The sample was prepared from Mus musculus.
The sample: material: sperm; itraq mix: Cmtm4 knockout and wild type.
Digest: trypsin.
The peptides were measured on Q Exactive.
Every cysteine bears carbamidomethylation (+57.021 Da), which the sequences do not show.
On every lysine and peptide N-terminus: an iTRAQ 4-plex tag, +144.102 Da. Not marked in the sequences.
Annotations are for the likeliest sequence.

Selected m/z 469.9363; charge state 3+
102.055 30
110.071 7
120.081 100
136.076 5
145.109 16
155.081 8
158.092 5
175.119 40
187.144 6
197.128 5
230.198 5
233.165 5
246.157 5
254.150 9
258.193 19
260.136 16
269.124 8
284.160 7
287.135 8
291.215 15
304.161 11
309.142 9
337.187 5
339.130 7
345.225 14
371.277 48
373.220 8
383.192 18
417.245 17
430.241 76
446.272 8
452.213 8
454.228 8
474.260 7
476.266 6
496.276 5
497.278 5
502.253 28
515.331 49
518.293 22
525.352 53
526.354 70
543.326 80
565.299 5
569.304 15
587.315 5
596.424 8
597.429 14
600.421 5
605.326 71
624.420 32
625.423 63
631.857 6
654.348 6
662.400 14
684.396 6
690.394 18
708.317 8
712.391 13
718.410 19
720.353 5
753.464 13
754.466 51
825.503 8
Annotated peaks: 175.119 = y1; 304.161 = y2; 417.245 = y3; 518.293 = y4; 605.326 = y5; 718.410 = y6; 260.136 = b1; 373.220 = b2; 430.241 = b3; 543.326 = b4; 690.394 = b5; 158.092 = y1-NH3; 287.135 = y2-NH3; 587.315 = y5-H2O; 345.225 = a2; 515.331 = a4; 662.400 = a5; 102.055 = imm. E; 120.081 = imm. F; 145.109 = tag ion
Proposed sequence: DIGLFLSTIER - 0.99
Elemental formula: C61[13C]3H106N15[15N]O19
Precursor error: -1.5 ppm
Bond coverage: 10 of 10
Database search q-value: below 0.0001
Protein's organism: Mus musculus
Observed mass: 1406.787 Da